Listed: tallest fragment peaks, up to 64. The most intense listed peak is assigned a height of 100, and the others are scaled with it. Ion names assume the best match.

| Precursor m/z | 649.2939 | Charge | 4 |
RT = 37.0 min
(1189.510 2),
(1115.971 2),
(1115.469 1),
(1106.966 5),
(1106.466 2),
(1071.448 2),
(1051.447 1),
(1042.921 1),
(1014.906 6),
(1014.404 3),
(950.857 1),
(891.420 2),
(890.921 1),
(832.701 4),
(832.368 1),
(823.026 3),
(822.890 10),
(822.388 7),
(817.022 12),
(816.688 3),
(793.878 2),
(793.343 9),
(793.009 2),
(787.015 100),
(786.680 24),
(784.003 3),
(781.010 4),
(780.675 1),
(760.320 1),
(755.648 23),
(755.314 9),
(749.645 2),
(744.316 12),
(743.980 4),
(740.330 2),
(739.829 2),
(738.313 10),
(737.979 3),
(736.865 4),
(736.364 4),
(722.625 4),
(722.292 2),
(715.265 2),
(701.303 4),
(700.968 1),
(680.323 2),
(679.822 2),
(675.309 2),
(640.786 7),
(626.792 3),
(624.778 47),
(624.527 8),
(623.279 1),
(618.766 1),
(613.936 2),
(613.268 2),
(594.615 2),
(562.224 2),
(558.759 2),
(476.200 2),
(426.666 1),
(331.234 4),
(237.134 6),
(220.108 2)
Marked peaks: 331.234 is y3, 558.759 is y10++, 623.279 is y11++, 679.822 is y12++, 736.364 is y13++, 793.878 is y14++, 822.388 is y15++, 890.921 is y16++, 700.968 is y18+++, 1115.469 is y19++, 743.980 is y19+++, 786.680 is y20+++, 832.368 is y21+++, 624.527 is y21++++, 237.134 is b2, 476.200 is b7++, 562.224 is b9++, 618.766 is b10++, 675.309 is b11++, 739.829 is b12++, 755.314 is b19+++, 793.009 is b20+++, 816.688 is b21+++, 1106.466 is y19-H2O++, 1106.966 is y19-NH3++, 680.323 is y12++ iso1, 736.865 is y13++ iso1, 740.330 is b12++ iso1, 822.890 is y15++ iso1, 891.420 is y16++ iso1, 1115.971 is y19++ iso1
Best match: VHKEC[Carbamidomethyl]C[Carbamidomethyl]HGDLLEC[Carbamidomethyl]AD[Dehydrated]DRADLAK
Reliability: very low, 30%
Alternative assignments: VHKEC[Carbamidomethyl]C[Carbamidomethyl]HGDLLEC[Carbamidomethyl]ADD[Dehydrated]RADLAK (very low, 30%); VHKEC[Carbamidomethyl]C[Carbamidomethyl]HGDLLEC[Carbamidomethyl]ADDRAD[Dehydrated]LAK (very low, 30%); none of these (very low, 10%)
Source protein: Albumin (ALB, P02769); Taxon: Bos taurus; Observed mass: 2593.146 Da

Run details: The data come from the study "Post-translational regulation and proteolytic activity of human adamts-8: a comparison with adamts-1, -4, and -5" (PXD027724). The sample derives from Homo sapiens. Conditions of this sample: material: recombinant osteopontin in vitro digest; treatment: ADAMTS8 digestion. Digested with trypsin. MS2 spectra: CID, acquired on Orbitrap Fusion Lumos.